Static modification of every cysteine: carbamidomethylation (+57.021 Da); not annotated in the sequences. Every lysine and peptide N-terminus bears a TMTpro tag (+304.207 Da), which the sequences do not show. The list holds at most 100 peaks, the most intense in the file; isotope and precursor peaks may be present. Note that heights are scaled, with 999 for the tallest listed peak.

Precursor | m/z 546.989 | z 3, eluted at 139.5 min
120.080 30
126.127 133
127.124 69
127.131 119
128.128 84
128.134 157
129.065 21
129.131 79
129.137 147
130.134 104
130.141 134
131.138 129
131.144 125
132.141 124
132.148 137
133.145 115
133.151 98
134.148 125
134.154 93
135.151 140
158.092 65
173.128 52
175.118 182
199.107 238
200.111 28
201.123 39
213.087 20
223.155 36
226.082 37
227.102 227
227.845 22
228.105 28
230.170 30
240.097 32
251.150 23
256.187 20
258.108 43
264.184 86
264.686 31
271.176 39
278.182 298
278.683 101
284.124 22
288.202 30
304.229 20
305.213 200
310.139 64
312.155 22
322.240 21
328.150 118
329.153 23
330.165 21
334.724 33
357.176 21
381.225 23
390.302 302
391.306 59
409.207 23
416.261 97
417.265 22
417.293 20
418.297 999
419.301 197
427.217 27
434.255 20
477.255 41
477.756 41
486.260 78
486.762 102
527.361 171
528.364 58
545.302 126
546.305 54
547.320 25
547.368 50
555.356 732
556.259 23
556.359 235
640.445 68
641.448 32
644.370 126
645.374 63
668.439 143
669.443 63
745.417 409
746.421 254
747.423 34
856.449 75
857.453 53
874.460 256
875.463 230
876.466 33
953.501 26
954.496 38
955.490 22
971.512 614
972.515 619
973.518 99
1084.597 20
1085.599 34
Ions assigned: 126.127 = reporter ion, 127.124 = reporter ion, 127.131 = reporter ion, 128.128 = reporter ion, 128.134 = reporter ion, 129.131 = reporter ion, 129.137 = reporter ion, 130.134 = reporter ion, 130.141 = reporter ion, 131.138 = reporter ion, 131.144 = reporter ion, 132.141 = reporter ion, 132.148 = reporter ion, 133.145 = reporter ion, 133.151 = reporter ion, 134.148 = reporter ion, 134.154 = reporter ion, 135.151 = reporter ion, 158.092 = y1-NH3, 173.128 = internal TV-CO, 175.118 = y1, 199.107 = internal PE-CO, 200.111 = internal PE-CO isotope, 201.123 = internal TV, 223.155 = internal HL-CO, 227.102 = internal PE, 228.105 = internal PE isotope, 240.097 = internal EQ-H2O, 251.150 = internal HL, 258.108 = internal EQ, 271.176 = y2-NH3, 278.182 = b2++, 278.683 = b2++ isotope, 288.202 = y2, 305.213 = whole tag, 310.139 = internal PET-H2O, 312.155 = internal ETV-H2O, 328.150 = internal PET, 329.153 = internal PET isotope, 330.165 = internal ETV, 334.724 = b3++, 357.176 = internal VEQ, 390.302 = a1, 391.306 = a1 isotope, 416.261 = y3, 417.265 = y3 isotope, 418.297 = b1, 419.301 = b1 isotope, 427.217 = internal PETV, 477.255 = y8-H2O++, 477.756 = y8-H2O++ isotope, 486.260 = y8++, 527.361 = a2, 528.364 = a2 isotope, 545.302 = y4, 546.305 = y4 isotope, 555.356 = b2, 556.259 = internal PETVE, 556.359 = b2 isotope, 640.445 = a3, 641.448 = a3 isotope, 644.370 = y5, 645.374 = y5 isotope, 668.439 = b3, 669.443 = b3 isotope, 745.417 = y6, 746.421 = y6 isotope, 747.423 = y6 2nd isotope, 856.449 = y7-H2O, 857.453 = y7-H2O isotope, 874.460 = y7, 875.463 = y7 isotope, 876.466 = y7 2nd isotope, 953.501 = y8-H2O, 971.512 = y8, 972.515 = y8 isotope, 973.518 = y8 2nd isotope, 1084.597 = y9
Call: IHLPETVEQLR (prob. 99%)
PTMs: only the fixed ones; Formula: C67[13C]7H124N18[15N]2O21; Explained intensity: 94%; Bonds covered: 10 of 10; Protein match: Peripheral plasma membrane protein CASK (CASK, O14936); Protein positions: 286-296; Stretches of unproven order: none

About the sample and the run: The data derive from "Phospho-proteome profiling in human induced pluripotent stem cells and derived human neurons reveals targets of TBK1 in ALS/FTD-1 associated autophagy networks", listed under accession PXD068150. Species sampled: Homo sapiens. Sample conditions: method: TMTpro 18-plex, Orbitrap HCD MS2. Proteins were proteolysed with trypsin. Precursor fragmentation: HCD.